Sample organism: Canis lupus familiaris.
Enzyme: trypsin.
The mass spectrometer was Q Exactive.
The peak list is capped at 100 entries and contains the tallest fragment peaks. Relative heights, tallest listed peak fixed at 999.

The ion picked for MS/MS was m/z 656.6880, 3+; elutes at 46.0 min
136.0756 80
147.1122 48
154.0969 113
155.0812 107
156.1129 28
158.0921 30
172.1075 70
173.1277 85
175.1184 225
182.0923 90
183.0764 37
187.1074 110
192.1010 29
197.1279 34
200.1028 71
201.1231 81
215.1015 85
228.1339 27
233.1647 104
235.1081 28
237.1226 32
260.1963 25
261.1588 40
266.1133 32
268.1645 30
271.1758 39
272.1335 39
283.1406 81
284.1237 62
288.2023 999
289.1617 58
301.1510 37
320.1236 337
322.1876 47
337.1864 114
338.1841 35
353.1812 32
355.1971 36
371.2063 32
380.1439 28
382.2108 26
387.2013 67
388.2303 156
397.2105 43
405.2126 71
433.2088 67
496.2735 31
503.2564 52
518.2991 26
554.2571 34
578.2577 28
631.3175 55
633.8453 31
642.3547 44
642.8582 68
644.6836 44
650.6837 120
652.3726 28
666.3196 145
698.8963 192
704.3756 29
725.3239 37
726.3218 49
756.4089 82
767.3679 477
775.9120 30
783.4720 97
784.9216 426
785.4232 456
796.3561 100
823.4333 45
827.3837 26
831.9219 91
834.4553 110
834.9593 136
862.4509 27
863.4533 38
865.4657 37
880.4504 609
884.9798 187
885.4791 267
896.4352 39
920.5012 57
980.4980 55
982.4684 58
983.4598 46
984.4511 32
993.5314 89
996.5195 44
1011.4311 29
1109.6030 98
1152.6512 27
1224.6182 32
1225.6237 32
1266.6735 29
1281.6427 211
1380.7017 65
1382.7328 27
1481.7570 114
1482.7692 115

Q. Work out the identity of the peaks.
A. 175.12 (y1); 288.20 (y2); 783.47 (y7); 642.35 (y11^2+); 698.90 (y12^2+); 756.41 (y13^2+); 784.92 (y14^2+); 834.46 (y15^2+); 884.98 (y16^2+); 920.50 (y17^2+); 200.10 (b2); 301.15 (b3); 158.09 (y1-17); 271.18 (y2-17); 1266.67 (y11-17); 633.85 (y11-17^2+); 775.91 (y14-18^2+); 182.09 (b2-18); 183.08 (b2-17); 283.14 (b3-18); 284.12 (b3-17); 382.21 (b4-18); 554.26 (b6-18); 831.92 (b16-18^2+); 172.11 (a2); 650.68 (parent-18^3+); 268.16 (PGL internal); 496.27 (PGLLD internal); 642.86 (y11^2+ M+1); 785.42 (y14^2+ M+1); 834.96 (y15^2+ M+1); 885.48 (y16^2+ M+1)

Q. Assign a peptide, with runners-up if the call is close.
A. QATVGDINTERPGLLDLR [99%]